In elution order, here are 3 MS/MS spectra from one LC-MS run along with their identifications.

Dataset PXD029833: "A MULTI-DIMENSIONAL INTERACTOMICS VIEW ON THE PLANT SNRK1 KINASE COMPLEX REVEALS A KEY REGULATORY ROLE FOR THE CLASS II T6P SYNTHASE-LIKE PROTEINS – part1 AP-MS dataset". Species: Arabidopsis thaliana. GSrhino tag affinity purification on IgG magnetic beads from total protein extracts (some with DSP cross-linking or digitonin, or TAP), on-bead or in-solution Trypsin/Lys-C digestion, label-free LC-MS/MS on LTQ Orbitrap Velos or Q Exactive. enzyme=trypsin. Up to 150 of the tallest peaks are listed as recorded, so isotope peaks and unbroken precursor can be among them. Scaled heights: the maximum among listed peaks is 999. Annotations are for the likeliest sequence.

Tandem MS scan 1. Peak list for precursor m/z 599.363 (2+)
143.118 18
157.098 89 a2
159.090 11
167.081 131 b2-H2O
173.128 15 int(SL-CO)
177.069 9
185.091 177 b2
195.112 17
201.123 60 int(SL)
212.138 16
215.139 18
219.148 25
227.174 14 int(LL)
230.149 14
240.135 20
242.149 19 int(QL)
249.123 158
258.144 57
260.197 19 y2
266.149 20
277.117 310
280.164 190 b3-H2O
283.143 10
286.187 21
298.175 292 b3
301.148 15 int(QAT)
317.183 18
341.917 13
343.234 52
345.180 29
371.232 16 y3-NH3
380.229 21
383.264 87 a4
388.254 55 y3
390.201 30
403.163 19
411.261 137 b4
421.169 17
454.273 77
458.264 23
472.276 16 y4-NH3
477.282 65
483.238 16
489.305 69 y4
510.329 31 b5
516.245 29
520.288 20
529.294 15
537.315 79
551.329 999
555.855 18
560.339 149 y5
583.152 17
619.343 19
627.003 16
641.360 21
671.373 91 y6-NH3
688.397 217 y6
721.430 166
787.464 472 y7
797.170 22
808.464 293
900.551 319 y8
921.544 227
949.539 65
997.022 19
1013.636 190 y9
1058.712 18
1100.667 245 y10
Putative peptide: PSLLVQATQLK
Est. probability: 99%
Modified residues: none
Molecular formula: C54H96N14O16

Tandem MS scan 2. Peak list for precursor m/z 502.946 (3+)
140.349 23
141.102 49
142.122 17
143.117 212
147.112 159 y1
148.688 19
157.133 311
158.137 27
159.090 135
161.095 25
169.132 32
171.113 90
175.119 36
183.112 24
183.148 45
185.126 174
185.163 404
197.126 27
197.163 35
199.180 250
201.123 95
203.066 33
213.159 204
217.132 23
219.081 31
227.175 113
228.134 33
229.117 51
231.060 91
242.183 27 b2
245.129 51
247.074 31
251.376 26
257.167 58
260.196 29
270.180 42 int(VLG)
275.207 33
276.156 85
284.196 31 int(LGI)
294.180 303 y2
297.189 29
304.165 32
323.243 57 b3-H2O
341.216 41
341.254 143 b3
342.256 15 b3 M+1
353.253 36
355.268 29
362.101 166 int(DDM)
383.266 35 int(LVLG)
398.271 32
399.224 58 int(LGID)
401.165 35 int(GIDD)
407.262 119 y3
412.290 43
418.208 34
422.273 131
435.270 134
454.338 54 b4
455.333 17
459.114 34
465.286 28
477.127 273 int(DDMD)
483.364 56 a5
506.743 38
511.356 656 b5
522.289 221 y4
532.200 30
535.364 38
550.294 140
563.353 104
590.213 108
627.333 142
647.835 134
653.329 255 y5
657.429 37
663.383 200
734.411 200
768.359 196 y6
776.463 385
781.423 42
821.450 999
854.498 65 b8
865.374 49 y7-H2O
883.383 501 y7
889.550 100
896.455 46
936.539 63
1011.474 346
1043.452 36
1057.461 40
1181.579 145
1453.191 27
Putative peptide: KLVLGIDDMDIFK
Est. probability: 90%
Modified residues: none
Molecular formula: C69H115N15O20S

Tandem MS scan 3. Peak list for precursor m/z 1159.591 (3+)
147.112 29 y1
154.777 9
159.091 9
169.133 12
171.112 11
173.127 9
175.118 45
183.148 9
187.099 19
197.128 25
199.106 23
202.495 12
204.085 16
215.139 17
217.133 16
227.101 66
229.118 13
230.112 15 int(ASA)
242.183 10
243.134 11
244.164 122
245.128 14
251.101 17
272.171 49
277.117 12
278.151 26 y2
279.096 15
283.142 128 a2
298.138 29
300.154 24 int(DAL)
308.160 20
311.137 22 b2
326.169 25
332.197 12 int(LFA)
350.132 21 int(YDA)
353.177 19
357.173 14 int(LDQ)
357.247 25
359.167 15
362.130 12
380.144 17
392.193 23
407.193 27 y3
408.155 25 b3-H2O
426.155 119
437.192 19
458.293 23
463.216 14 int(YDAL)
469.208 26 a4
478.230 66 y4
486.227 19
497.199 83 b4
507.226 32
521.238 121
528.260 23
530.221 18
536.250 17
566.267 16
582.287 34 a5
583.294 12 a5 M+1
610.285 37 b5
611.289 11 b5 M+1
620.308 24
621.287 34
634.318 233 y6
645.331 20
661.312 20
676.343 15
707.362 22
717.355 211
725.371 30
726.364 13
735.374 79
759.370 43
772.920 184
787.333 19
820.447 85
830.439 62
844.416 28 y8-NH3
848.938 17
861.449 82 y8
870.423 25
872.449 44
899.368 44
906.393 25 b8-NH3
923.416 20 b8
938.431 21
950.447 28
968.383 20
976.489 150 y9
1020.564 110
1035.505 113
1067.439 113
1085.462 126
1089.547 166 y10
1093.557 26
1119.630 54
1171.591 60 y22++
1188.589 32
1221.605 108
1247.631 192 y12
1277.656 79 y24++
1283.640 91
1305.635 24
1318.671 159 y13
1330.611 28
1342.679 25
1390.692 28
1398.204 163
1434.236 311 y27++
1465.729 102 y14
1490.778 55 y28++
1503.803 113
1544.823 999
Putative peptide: FYDALANQLVNQGHVLDLFASALDQVGVAEMK
Est. probability: 99%
Modified residues: none
Molecular formula: C156H242N40O48S